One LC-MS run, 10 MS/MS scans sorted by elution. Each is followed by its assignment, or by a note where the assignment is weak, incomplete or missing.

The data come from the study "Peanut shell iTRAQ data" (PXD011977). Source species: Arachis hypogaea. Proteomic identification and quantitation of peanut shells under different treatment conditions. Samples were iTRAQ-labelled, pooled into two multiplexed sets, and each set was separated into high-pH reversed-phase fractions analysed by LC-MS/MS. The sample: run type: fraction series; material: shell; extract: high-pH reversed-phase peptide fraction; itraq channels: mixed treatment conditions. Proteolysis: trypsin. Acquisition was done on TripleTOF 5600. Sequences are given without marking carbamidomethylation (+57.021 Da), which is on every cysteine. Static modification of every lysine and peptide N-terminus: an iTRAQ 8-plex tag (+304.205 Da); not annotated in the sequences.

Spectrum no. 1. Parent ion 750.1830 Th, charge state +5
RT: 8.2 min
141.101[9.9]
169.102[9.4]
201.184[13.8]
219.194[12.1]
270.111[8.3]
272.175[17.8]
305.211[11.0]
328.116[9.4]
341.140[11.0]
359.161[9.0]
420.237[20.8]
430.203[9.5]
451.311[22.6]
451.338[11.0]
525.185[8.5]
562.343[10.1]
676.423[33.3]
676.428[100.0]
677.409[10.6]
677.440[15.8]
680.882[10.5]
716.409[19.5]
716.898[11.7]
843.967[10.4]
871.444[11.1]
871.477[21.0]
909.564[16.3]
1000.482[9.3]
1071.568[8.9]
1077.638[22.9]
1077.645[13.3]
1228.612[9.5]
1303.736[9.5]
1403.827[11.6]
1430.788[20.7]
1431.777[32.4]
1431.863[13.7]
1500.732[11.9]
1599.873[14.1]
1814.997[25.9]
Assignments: tag ion at 305.21 | b1 at 420.24 | y1 at 451.31 | y2-NH3 at 562.34 | y3 at 676.43 | b8(2+) at 680.88 | b9(2+) at 716.41 | b12(2+) at 843.97 | b3 at 909.56 | b5 at 1077.65 | b7 at 1303.74 | b9 at 1431.78 | b11 at 1599.87 | b13 at 1815.00
Putative peptide: DGKPAPEGAPASQPNDAATN[Deamidated]N[Deamidated]GTAEVPQK [30%]; else DGKPAPEGAPASQPN[Deamidated]DAATNN[Deamidated]GTAEVPQK [30%]; else DGKPAPEGAPASQPNDAATN[Deamidated]NGTAEVPQK selected as M+1 [10%]; else DGKPAPEGAPASQPN[Deamidated]DAATN[Deamidated]NGTAEVPQK [5%]

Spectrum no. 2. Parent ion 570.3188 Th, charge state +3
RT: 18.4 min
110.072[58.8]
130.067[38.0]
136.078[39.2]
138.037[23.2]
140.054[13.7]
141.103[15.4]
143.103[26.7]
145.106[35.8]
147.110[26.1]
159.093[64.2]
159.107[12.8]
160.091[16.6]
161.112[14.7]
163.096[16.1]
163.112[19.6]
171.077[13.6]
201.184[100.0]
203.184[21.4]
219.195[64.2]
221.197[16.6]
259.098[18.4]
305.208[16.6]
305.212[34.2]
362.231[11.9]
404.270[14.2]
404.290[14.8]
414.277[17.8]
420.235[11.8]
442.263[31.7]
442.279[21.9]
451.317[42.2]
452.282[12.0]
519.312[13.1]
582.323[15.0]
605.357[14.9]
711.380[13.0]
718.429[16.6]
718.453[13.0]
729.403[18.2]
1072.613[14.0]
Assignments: Imm-H at 110.07 | Imm-Y at 136.08 | Imm-W at 159.09 | tag ion at 305.21 | a1 at 414.28 | b1 at 442.28 | y1 at 451.32 | y3 at 605.36 | b3-H2O at 711.38 | y4 at 718.43 | b3 at 729.40
Putative peptide: HWTYVID[Dehydrated]GK [90%]
Modified residues: dehydration on D7
Chemical formula: C67[13C]14H121N19[15N]2O19
Monoisotopic mass: 1707.9558 Da
Precursor error: -12.4 ppm
Bonds covered: 5 of 8
Order taken from the database: W2-T3, Y4-V5, D7-G8

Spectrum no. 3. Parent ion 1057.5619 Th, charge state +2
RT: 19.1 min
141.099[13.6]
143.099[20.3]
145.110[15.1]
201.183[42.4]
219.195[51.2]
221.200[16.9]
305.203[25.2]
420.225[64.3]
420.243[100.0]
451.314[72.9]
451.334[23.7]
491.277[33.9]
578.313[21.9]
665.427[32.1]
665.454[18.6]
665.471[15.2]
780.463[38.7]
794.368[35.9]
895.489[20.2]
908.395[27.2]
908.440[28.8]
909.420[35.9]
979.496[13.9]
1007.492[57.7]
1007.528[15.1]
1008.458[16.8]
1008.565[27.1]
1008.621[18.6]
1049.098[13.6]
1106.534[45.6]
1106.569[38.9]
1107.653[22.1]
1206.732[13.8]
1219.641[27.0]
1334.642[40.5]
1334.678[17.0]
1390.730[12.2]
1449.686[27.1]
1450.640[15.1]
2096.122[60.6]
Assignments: b1 at 420.24 | y1 at 451.31 | b2 at 491.28 | b3 at 578.31 | y3 at 665.45 | y4 at 780.46 | b5 at 794.37 | y5 at 895.49 | b6 at 908.44
Putative peptide: DASSENIVPDDTIK selected as M+2 [85%]; else DASSEN[Deamidated]IVPDDTIK selected as M+1 [10%]; else DASSENVIPDDTIK selected as M+2 [5%]
Modified residues: only the fixed ones
Chemical formula: C76[13C]14H150N22[15N]2O33
Monoisotopic mass: 2111.1208 Da
Bonds covered: 9 of 13
Order taken from the database: S4-E5, I7-P9, T12-I13

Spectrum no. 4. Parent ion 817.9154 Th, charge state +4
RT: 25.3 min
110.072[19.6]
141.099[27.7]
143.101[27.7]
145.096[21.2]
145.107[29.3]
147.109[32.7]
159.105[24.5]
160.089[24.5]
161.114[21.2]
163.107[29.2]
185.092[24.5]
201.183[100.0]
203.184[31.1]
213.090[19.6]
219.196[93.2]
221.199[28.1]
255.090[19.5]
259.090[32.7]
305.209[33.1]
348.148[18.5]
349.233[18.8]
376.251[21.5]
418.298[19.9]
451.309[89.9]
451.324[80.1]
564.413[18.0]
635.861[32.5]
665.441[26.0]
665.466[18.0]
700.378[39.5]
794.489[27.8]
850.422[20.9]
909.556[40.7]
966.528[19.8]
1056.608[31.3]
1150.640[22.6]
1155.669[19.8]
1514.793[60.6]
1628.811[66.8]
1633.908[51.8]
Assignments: tag ion at 305.21 | y1 at 451.32 | y2 at 564.41 | b6(2+) at 635.86 | y3 at 665.44 | b7(2+) at 700.38 | y4 at 794.49 | b10(2+) at 850.42 | b3 at 909.56 | b4 at 1056.61 | b5 at 1155.67 | b8 at 1514.79 | b9 at 1628.81
Putative peptide: KGDFVDEN[Deamidated]NATTESDIEETLK [60%]; else KGDFVDENN[Deamidated]ATTESDIEETLK [25%]

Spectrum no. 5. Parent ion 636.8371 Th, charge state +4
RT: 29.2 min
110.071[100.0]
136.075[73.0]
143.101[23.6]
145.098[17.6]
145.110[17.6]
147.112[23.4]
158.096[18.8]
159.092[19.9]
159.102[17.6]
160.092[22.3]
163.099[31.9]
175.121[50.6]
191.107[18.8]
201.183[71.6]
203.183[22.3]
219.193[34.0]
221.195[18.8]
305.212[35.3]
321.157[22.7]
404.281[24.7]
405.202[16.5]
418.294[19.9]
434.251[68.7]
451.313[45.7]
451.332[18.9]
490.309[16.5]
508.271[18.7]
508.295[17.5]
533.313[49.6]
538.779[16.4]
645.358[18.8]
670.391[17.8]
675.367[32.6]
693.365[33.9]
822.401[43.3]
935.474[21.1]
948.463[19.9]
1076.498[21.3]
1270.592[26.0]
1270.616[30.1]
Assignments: Imm-H at 110.07 | Imm-Y at 136.08 | y1 at 175.12 | tag ion at 305.21 | y2-NH3 at 321.16 | b7(3+) at 405.20 | b1 at 434.25 | y4 at 508.30 | b2 at 533.31 | b6(2+) at 538.78 | b3 at 670.39 | y6 at 693.37 | y7 at 822.40 | b5 at 948.46 | b8 at 1270.62
Putative peptide: EVHYN[Deamidated]QHGLLLLEGQGIYR [85%]; else EVHYNQ[Deamidated]HGLLLLEGQGIYR [5%]
Modified residues: deamidation on N5
Chemical formula: C108[13C]7H178N31[15N]O33
Monoisotopic mass: 2543.3439 Da
Precursor error: -9.7 ppm
Bonds covered: 11 of 18
Order taken from the database: Y4-N5, G14-Q15, G16-Y18

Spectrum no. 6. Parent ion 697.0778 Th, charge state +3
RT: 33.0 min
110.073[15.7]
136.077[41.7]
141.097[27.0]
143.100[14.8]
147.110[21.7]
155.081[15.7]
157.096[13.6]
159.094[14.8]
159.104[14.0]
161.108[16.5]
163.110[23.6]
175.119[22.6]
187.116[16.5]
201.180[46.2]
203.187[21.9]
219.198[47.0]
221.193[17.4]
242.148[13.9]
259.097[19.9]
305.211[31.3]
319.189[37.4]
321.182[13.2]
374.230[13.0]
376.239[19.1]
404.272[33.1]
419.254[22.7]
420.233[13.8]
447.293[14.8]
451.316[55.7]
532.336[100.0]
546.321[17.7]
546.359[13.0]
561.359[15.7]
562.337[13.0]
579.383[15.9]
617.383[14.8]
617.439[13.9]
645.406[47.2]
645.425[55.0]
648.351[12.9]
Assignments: none
Putative peptide: unknown

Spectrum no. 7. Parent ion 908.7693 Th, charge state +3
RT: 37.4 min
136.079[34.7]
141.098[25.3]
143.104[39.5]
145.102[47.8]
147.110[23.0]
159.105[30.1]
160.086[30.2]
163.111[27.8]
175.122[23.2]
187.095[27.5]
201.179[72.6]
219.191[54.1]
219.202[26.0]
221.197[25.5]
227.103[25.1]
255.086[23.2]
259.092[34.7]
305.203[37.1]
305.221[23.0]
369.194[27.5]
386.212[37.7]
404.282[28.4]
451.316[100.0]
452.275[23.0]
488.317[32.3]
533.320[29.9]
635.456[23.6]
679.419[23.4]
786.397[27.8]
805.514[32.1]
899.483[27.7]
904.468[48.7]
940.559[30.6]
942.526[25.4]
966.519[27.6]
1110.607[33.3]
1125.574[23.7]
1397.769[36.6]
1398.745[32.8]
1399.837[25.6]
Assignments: y1 at 175.12 | b2 at 533.32 | b6-H2O at 942.53
Putative peptide: EVVNVDGDAGVEVDANGVTMSEGR selected as M+1 [40%]; else GDGVKNCDDIDECGEK selected as M+1 [15%]

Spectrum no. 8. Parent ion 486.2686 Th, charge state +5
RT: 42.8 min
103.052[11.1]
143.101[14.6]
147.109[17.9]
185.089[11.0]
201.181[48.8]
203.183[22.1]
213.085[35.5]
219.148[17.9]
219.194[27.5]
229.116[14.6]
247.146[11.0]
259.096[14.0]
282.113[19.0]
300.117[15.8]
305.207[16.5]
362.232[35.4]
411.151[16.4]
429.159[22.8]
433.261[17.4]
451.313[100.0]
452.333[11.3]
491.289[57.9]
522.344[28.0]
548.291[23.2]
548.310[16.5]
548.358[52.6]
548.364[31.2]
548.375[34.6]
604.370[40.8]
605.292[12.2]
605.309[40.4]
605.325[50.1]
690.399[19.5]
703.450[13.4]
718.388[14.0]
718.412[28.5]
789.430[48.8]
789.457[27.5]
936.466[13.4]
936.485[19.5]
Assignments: internal-PDS at 300.12 | b1 at 362.23 | internal-PDSE at 429.16 | b2 at 433.26 | y1 at 451.31 | b3 at 548.29 | y2 at 548.38 | b4 at 605.33 | b5 at 718.41 | b6 at 789.43
Putative peptide: GADGIAFFIAAPDSEIPK [90%]
Modified residues: only the fixed ones
Chemical formula: C98[13C]14H175N25[15N]2O32
Monoisotopic mass: 2426.3307 Da
Precursor error: -9.9 ppm
Bonds covered: 8 of 17
Order taken from the database: F7-I16

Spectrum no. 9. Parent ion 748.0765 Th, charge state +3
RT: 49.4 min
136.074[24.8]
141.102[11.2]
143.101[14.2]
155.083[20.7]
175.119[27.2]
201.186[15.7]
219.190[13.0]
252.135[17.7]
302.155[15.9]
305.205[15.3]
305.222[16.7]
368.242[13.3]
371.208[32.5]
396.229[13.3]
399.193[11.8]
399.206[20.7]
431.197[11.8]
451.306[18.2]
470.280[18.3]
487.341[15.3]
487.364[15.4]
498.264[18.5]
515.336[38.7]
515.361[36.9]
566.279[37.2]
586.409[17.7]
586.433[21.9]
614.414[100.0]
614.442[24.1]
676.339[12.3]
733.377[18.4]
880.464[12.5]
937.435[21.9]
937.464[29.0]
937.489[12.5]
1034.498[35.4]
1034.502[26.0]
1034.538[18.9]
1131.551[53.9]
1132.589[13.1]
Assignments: y1 at 175.12 | internal-PPG at 252.14 | internal-PPGFV at 498.26 | b2 at 515.34 | y11(2+) at 566.28 | a3 at 586.41 | b3 at 614.41 | y6 at 676.34 | y7 at 733.38 | y9 at 937.46 | y10 at 1034.50 | y11 at 1131.55
Putative peptide: PLVPPGFVPPGFGGAMLER [90%]
Modified residues: only the fixed ones
Chemical formula: C99[13C]7H164N25[15N]O25S
Monoisotopic mass: 2241.2287 Da
Precursor error: -9.4 ppm
Bonds covered: 8 of 18
Order taken from the database: P1-L2, P4-V8, G11-F12, G14-E18

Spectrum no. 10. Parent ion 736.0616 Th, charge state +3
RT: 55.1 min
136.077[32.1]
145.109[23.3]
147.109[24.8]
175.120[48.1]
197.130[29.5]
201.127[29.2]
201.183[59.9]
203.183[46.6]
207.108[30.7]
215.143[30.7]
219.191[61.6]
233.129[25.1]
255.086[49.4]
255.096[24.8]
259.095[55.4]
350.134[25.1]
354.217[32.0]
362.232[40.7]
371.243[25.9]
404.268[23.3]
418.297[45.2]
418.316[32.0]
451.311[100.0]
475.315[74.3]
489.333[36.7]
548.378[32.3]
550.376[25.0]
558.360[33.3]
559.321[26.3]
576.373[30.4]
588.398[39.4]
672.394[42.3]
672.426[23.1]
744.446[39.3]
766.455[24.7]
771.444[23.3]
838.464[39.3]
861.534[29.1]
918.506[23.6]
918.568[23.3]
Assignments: y1 at 175.12 | internal-SFD at 350.13 | y3-NH3 at 354.22 | y3 at 371.24 | b1 at 418.30 | b2 at 489.33 | a3 at 548.38 | b3-H2O at 558.36 | y5 at 559.32 | b3 at 576.37 | y6 at 672.39 | b5 at 838.46
Putative peptide: LASFDSQFSFVLTSPVR selected as M+1 [98%]
Modified residues: only the fixed ones
Chemical formula: C95[13C]7H157N24[15N]O29
Monoisotopic mass: 2204.1784 Da
Bonds covered: 8 of 16
Order taken from the database: F4-D5, S6-V11, T13-S14, P15-V16